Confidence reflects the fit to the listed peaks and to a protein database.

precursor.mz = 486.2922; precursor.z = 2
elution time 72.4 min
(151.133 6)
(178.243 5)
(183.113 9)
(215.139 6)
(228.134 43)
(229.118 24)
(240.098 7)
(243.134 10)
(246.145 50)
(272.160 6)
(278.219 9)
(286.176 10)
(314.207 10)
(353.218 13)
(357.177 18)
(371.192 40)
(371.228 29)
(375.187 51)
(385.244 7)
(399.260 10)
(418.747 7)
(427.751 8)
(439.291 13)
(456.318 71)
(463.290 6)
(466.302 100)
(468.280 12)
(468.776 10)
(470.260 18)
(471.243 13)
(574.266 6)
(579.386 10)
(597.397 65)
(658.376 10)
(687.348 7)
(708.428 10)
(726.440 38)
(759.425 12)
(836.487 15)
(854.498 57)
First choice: VLTGILEQV, probability 0.99
Modifications: none; Chemical formula: C44H78N10O14; Monoisotopic mass: 970.5699 Da; Bonds covered: 6 of 8; Organism: Homo sapiens; Neutral mass: 970.570 Da; Order not fixed by the main ion series: V1-L2
Annotated peaks: 246.145 y2; 375.187 y3; 658.376 y6; 759.425 y7; 314.207 b3; 371.228 b4; 597.397 b6; 726.440 b7; 854.498 b8; 228.134 y2-H2O; 229.118 y2-NH3; 357.177 y3-H2O; 470.260 y4-H2O; 471.243 y4-NH3; 353.218 b4-H2O; 466.302 b5-H2O; 579.386 b6-H2O; 708.428 b7-H2O; 836.487 b8-H2O; 215.139 int LT; 243.134 int LE; 272.160 int LTG; 371.192 int LEQ; 385.244 int LTGI

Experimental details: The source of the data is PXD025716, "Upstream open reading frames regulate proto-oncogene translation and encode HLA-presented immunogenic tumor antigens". The biological material was derived from Homo sapiens. Conditions of this sample: material: CD34-enriched hematopoietic progenitor cells from mobilized blood; clinical group: benign (no hematological malignancy); extract: HLA class I peptides (W6/32 immunoaffinity); method: nano-LC-MS/MS, Orbitrap Fusion Lumos, CID, positive. No enzymatic digestion preceded the measurement of these peptides. The technique used to fragment the peptides was CID.